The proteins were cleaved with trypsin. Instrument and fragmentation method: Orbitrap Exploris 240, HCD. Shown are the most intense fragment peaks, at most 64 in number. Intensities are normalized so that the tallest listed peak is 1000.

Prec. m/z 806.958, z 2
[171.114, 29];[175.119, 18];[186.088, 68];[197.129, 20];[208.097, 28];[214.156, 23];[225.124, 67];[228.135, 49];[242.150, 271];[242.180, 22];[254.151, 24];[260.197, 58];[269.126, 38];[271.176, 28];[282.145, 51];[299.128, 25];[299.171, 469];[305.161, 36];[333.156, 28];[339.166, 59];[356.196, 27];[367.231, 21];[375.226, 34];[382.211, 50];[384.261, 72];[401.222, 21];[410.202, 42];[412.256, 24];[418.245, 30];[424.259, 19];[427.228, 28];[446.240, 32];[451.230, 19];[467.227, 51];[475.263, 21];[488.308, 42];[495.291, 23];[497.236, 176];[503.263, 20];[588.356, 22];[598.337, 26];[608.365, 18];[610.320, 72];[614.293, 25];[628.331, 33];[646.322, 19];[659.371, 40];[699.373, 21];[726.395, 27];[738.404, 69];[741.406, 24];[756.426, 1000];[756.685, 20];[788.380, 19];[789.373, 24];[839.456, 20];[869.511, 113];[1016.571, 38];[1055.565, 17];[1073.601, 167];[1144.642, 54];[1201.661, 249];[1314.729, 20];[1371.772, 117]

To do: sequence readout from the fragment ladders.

The precursor, m/z 806.958 with charge state 2+, has neutral mass 1611.901 Da.

y ions in order from the C-terminus, measured from water plus a proton (19.018):
y2 260.197: +241.179 = a gap that fits K + L/I (order open)
y3 375.226: +115.029 = D
y4 488.308: +113.082 = L/I
y6 659.371: +171.063 = a gap that fits G + N (order open)
y7 756.426: +97.055 = P
y8 869.511: +113.085 = L/I
y9 1016.571: +147.060 = F
y10 1073.601: +57.030 = G
y11 1144.642: +71.041 = A
y12 1201.661: +57.019 = G
y14 1371.772: +170.111 = a gap that fits A + V, or G + L/I (order open)
The last y ion falls 241.14 short of MH+, which corresponds to a gap that fits L/I + Q (order open)

From a start of one proton (1.007), the b ions read from the N-terminal end:
b2 242.150: +241.143 = a gap that fits L/I + Q (order open)
b3 299.171: +57.021 = G
b4 412.256: +113.085 = L/I

Together the steps give [gap 241.143]GLGAGFLP[gap 171.063]LD[gap 241.179], with each open stretch written as its mass. Mass does not tell L from I, so L stands for either.

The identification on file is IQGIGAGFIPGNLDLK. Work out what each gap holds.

- IQ: calculated 241.143, observed 241.143
- GN: calculated 171.064, observed 171.063
- LK: calculated 241.179, observed 241.179
The peptide's calculated mass is 1611.898 Da.

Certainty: 99%
Interpreted peaks:
  171.11 internal GI
  186.09 internal QG
  214.16 a2
  225.12 b2-NH3
  228.14 internal NL
  242.15 b2
  260.20 y2
  269.13 internal PGN
  271.18 a3
  282.15 b3-NH3
  299.17 b3
  333.16 internal GAGF
  356.20 internal QGIG
  375.23 y3
  382.21 internal IPGN
  384.26 a4
  412.26 b4
  488.31 y4
  497.24 internal PGNLD
  610.32 internal PGNLDL
  659.37 y6
  726.40 b8-H2O
  741.41 y15-H2O^2+
  756.43 y7
  869.51 y8
  1016.57 y9
  1073.60 y10
  1144.64 y11
  1201.66 y12
  1371.77 y14